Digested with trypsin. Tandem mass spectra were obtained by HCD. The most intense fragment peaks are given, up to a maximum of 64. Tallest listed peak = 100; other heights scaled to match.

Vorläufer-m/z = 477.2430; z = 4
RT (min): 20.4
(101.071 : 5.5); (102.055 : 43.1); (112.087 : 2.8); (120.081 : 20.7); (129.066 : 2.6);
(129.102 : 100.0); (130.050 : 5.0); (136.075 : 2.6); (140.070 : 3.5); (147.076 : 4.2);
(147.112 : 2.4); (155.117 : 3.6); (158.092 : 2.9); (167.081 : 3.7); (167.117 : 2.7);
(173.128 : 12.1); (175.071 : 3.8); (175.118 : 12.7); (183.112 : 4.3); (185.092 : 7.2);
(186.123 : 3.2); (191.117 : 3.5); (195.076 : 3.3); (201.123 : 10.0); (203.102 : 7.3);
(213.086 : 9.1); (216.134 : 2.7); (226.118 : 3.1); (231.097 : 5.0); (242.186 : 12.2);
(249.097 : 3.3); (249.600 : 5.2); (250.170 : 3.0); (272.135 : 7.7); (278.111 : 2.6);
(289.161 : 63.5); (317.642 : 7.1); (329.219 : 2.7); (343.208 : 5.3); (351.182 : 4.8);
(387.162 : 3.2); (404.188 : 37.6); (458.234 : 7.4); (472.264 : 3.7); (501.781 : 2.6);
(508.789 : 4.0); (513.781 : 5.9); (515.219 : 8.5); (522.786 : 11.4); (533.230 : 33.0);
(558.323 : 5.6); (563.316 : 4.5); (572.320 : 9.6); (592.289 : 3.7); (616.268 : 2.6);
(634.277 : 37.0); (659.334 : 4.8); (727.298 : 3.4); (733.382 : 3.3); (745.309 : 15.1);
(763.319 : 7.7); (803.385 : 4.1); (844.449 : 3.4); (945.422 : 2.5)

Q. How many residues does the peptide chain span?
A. 17 residues.

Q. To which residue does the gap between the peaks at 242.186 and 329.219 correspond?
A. The peaks are 87.033 apart, matching serine (S) with residue mass 87.032.

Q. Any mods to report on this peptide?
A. No, none to report.

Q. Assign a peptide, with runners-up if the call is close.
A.
1. IKSSQDGKVTVETEDNR, probability 98%

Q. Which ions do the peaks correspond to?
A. 101.071 immonium Q | 102.055 immonium E | 112.087 immonium R-NH3 | 147.076 internal SS-CO | 158.092 y1-NH3+ | 173.128 internal VT-CO | 175.071 internal SS | 175.118 y1+ | 183.112 internal VT-H2O | 186.123 internal GK | 201.123 internal VT | 203.102 internal ET-CO | 213.086 internal ET-H2O | 216.134 internal KS | 231.097 internal ET | 242.186 b2+ | 272.135 y2-NH3+ | 289.161 y2+ | 317.642 y5++ | 329.219 b3+ | 387.162 y3-NH3+ | 404.188 y3+ | 472.264 b9++ | 513.781 b10-H2O++ | 515.219 y4-H2O+ | 522.786 b10++ | 533.230 y4+ | 563.316 b11-H2O++ | 572.320 b11++ | 616.268 y5-H2O+ | 634.277 y5+ | 659.334 b6+ | 745.309 y6-H2O+ | 763.319 y6+ | 844.449 b8+ | 945.422 y8-H2O+

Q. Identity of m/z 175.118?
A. The peak at m/z 175.118 belongs to y1+, i.e. the last residue (R), charge 1+.

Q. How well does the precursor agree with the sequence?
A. By calculation the m/z is 477.2433, which means an error of -0.6 ppm.

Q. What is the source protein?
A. Myosin-3 (MYH3, P11055), residues 52 to 68.